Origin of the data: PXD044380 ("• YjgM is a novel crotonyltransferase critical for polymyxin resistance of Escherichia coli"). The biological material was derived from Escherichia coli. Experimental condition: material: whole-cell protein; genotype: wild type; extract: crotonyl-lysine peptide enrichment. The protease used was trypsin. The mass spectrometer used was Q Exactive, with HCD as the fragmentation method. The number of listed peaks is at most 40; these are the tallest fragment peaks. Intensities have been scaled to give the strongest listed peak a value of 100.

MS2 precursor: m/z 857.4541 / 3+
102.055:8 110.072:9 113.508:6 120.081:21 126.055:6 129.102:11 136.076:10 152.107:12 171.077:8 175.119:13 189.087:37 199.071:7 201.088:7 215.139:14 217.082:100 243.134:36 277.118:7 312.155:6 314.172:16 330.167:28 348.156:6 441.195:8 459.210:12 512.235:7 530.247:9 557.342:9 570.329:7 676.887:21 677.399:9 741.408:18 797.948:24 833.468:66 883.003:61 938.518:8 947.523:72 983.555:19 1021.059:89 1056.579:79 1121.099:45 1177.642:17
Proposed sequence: SELEAFEVALENVRPTVEVK[Crotonyl]SR
Certainty: 0.99
Monoisotopic mass: 2569.3388 Da; Cleavages seen: 14 of 21; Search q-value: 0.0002; Protein: Small ribosomal subunit protein uS7 (rpsG, P66607); Taxon: Escherichia coli; Order taken from the database: S1-E2, N12-V13, P15-E18, V19-S21
Annotated peaks: b2 = 217.082, y17²⁺ = 1021.059, y18²⁺ = 1056.579, y16²⁺ = 947.523, y14²⁺ = 833.468, y15²⁺ = 883.003, y19²⁺ = 1121.099, a2 = 189.087, EL internal = 243.134, b3 = 330.167, y13²⁺ = 797.948, Imm-F = 120.081, y11²⁺ = 676.887, y8 = 983.555, y12²⁺ = 741.408, y20²⁺ = 1177.642, LEA internal = 314.172, EL-CO internal = 215.139, y1 = 175.119, b4 = 459.210, y4 = 557.342, b5 = 530.247, Imm-E = 102.055, b4-H2O = 441.195, y16-H2O²⁺ = 938.518, EA internal = 201.088, FE internal = 277.118, b5-H2O = 512.235, y9²⁺ = 570.329, b2-H2O = 199.071, EAF internal = 348.156, b3-H2O = 312.155